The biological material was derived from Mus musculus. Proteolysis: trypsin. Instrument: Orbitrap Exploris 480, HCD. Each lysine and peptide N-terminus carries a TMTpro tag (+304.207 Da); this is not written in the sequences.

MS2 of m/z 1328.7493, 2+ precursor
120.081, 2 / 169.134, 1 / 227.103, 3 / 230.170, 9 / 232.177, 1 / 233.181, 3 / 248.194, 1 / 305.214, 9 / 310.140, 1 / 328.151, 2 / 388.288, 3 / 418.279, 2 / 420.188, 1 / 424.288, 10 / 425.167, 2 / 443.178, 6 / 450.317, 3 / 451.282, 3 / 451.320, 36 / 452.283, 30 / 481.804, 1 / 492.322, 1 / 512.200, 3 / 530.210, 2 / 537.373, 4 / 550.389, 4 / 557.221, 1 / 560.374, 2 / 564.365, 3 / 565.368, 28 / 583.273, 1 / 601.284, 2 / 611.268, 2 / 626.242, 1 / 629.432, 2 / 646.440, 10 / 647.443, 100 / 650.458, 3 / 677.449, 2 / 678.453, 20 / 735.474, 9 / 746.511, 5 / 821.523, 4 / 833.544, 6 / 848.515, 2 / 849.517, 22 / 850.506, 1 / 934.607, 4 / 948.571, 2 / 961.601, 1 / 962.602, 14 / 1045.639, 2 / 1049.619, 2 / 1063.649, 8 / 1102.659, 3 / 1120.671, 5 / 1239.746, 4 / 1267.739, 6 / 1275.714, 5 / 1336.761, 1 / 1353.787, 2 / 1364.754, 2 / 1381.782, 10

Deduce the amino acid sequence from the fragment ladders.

The neutral mass is 2655.484 Da for the 2+ precursor at m/z 1328.7493.

y series | from C-terminus | start H2O + H+ (19.018):
y1 451.320: +432.302 = K(+304.21)
y2 550.389: +99.069 = V
y3 647.443: +97.054 = P
y4 746.511: +99.068 = V
y5 833.544: +87.033 = S
y6 948.571: +115.027 = D
y7 1049.619: +101.048 = T
y9 1275.714: +226.095 = maybe E + P; order not shown
End of the y ladder to MH+: 1380.78 = a gap (residues unknown)

The b series is read from the N-terminus and starts from a proton (1.007):
b1 452.283: +451.276 = F with the terminal +304.21
b2 565.368: +113.085 = L/I
b3 678.453: +113.085 = L/I
b4 735.474: +57.021 = G
b5 849.517: +114.043 = N
b6 962.602: +113.085 = L/I
b7 1063.649: +101.047 = T
b8 1120.671: +57.022 = G
b9 1267.739: +147.068 = F
b10 1381.782: +114.043 = N

From these steps alone: FLLGNLTGFN[gap 226.095]TDSVPVK. Each L may be isoleucine.

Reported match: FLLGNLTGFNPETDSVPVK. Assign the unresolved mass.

Gap 226.095 -> PE (226.095)
Total: 2655.477 Da calculated, 2655.484 Da from the precursor.

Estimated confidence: 99%
What each peak is: [(451.32, "y1+"), (550.39, "y2+"), (647.44, "y3+"), (746.51, "y4+"), (833.54, "y5+"), (948.57, "y6+"), (1049.62, "y7+"), (1275.71, "y9+"), (452.28, "b1+"), (565.37, "b2+"), (678.45, "b3+"), (735.47, "b4+"), (849.52, "b5+"), (962.60, "b6+"), (1063.65, "b7+"), (1120.67, "b8+"), (1267.74, "b9+"), (1381.78, "b10+"), (629.43, "y3-H2O+"), (1045.64, "b7-H2O+"), (1102.66, "b8-H2O+"), (1364.75, "b10-NH3+"), (424.29, "a1+"), (537.37, "a2+"), (650.46, "a3+"), (821.52, "a5+"), (934.61, "a6+"), (1239.75, "a9+"), (1353.79, "a10+"), (227.10, "int. PE"), (310.14, "int. PET-H2O"), (328.15, "int. PET"), (420.19, "int. TGFN"), (443.18, "int. PETD"), (530.21, "int. PETDS"), (120.08, "imm. F"), (305.21, "tag ion")]